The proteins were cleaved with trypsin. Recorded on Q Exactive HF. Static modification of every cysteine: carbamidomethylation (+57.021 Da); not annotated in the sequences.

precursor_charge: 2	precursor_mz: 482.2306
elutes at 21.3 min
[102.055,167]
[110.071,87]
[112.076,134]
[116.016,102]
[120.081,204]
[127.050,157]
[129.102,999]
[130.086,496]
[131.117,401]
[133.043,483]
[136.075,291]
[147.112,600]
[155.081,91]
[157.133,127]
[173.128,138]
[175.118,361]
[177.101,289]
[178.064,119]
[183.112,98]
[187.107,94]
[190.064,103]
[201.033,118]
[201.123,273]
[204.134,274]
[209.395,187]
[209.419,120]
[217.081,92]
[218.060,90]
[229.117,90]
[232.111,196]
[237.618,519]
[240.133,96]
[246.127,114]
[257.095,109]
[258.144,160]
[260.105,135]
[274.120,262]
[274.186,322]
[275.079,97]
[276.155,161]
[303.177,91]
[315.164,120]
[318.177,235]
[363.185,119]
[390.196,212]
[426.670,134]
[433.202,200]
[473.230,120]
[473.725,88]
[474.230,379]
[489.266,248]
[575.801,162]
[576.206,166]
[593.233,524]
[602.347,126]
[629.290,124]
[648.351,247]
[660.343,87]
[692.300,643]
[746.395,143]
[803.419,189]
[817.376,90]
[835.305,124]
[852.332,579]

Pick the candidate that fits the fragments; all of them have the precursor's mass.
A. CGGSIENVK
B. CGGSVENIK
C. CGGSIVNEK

Candidate C. How many b and y ions does each candidate match? 7 for A, 6 for B and 9 for C.

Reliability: 99%
Peaks accounted for: 102.055 -> Imm-E, 129.102 -> y1-18, 130.086 -> y1-17, 133.043 -> a1, 147.112 -> y1, 190.064 -> a2, 218.060 -> b2, 258.144 -> y2-18, 275.079 -> b3, 276.155 -> y2, 315.164 -> int. GGSI, 390.196 -> y3, 473.230 -> parent-18^2, 473.725 -> parent-17^2, 489.266 -> y4, 602.347 -> y5, 746.395 -> y7, 803.419 -> y8